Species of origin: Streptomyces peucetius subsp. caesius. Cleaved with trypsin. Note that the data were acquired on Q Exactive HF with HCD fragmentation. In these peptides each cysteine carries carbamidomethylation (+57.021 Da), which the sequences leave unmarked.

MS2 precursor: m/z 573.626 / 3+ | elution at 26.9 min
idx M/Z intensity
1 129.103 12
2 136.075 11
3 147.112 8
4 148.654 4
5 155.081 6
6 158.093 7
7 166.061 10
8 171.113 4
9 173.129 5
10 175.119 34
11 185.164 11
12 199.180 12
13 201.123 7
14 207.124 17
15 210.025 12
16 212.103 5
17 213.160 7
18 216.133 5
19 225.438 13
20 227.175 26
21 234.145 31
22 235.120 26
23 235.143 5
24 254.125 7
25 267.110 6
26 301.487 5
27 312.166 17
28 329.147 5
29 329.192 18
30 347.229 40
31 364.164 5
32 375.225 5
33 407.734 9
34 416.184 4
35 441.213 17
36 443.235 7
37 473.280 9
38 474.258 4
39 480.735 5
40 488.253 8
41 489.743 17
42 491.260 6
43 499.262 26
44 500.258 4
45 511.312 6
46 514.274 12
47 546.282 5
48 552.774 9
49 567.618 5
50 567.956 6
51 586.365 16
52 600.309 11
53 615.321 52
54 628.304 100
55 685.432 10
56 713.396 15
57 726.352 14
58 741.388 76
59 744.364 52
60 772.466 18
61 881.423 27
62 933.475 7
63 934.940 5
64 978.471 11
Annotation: int. PG = 155.081 | y1-NH3 = 158.093 | y1 = 175.119 | int. PH-CO = 207.124 | int. NP = 212.103 | int. PH = 235.120 | b2-NH3 = 254.125 | int. HE = 267.110 | y3-NH3 = 312.166 | y3 = 329.192 | int. PHE = 364.164 | y8++ = 441.213 | y4 = 443.235 | y9-H2O++ = 480.735 | b8++ = 488.253 | y9++ = 489.743 | b4 = 499.262 | y5 = 514.274 | y10++ = 546.282 | b9++ = 552.774 | p-H2O+++ = 567.618 | p-H2O+++ iso1 = 567.956 | a5 = 600.309 | y6 = 615.321 | b5 = 628.304 | a6 = 713.396 | y7-H2O = 726.352 | b6 = 741.388 | y7 = 744.364 | y8 = 881.423 | y9 = 978.471
Sequence: NRLDEIPHETANPGR
Estimated confidence: almost certain
Matched intensity: 65% | Bonds covered: 10 of 14 | Organism: Streptomyces peucetius | Observed mass: 1717.856 Da